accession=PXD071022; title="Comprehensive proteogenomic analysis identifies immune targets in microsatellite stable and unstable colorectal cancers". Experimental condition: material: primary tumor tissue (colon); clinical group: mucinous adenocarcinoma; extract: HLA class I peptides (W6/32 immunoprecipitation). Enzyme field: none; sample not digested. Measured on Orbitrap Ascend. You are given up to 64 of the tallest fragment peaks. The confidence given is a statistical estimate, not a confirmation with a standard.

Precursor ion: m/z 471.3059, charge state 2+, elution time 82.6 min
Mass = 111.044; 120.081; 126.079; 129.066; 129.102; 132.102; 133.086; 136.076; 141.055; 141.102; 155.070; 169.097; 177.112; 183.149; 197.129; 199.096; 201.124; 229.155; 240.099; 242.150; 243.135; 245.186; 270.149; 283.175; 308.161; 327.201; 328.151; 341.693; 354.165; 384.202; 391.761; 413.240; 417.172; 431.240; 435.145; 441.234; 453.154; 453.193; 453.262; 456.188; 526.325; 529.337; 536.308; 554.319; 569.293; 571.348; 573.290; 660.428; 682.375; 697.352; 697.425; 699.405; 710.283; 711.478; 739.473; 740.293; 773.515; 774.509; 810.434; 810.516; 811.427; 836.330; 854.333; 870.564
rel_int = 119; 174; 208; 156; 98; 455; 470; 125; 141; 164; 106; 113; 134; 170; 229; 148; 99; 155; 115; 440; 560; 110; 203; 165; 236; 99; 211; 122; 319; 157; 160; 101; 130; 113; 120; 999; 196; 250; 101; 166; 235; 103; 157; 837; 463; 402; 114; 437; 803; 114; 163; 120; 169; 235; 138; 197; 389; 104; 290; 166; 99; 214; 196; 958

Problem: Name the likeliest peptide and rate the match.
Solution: APLSKSLLL 99%

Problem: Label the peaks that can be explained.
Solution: [(132.102, "y1"), (141.102, "a2"), (169.097, "b2"), (245.186, "y2"), (660.428, "y6"), (697.425, "b7"), (773.515, "y7"), (810.516, "b8"), (870.564, "y8")]

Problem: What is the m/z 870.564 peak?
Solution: m/z 870.564 corresponds to y8, i.e. the last 8 residues (PLSKSLLL), charge 1+.

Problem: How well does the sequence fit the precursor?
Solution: The m/z should be 471.3051 in theory, so the error is +1.6 ppm.

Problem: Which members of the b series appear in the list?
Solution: b2, b7 and b8.